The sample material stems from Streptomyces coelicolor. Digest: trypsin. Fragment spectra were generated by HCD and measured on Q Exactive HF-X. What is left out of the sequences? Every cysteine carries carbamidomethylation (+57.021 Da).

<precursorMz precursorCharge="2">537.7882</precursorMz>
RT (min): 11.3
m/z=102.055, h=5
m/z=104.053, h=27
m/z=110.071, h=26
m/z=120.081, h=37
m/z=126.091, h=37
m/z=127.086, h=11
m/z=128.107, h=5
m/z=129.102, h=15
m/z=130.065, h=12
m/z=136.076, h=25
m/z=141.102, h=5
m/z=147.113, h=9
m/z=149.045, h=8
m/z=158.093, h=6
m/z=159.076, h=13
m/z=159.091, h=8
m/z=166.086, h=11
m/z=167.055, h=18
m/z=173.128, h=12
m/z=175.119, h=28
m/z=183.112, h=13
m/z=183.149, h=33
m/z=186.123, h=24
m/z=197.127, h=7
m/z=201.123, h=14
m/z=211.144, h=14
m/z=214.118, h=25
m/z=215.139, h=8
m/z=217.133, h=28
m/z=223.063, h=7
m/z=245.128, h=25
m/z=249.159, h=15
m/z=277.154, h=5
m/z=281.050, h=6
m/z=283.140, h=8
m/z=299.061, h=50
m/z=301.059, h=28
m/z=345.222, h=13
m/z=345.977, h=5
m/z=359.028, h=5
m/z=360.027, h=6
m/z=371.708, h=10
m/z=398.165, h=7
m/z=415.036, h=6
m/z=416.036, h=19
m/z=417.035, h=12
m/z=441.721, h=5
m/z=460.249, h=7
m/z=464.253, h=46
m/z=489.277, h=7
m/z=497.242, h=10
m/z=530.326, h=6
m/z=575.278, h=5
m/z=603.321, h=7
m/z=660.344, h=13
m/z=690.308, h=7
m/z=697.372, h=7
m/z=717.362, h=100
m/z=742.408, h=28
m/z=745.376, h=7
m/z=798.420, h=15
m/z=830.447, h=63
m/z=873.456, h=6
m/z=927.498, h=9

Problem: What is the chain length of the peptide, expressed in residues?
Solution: It contains 10 residues.

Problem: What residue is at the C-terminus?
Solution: That is arginine (R).

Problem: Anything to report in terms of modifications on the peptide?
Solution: Yes. Mods: acetylation on K8.

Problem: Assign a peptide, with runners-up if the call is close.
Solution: FPLGGNGK[+42.0106]SR - almost certain

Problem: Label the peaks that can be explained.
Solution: y1 175.119, y4 489.277, y5 603.321, y6 660.344, y7 717.362, y8 830.447, y9 927.498, y9²⁺ 464.253, b2 245.128, y1-NH3 158.093, a2 217.133, imm. F 120.081, imm. K(ac)-NH3 126.091

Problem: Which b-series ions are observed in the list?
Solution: b2.

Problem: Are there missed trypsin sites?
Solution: No.

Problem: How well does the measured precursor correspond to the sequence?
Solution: Against the calculated m/z of 537.7882, the error is +0.1 ppm.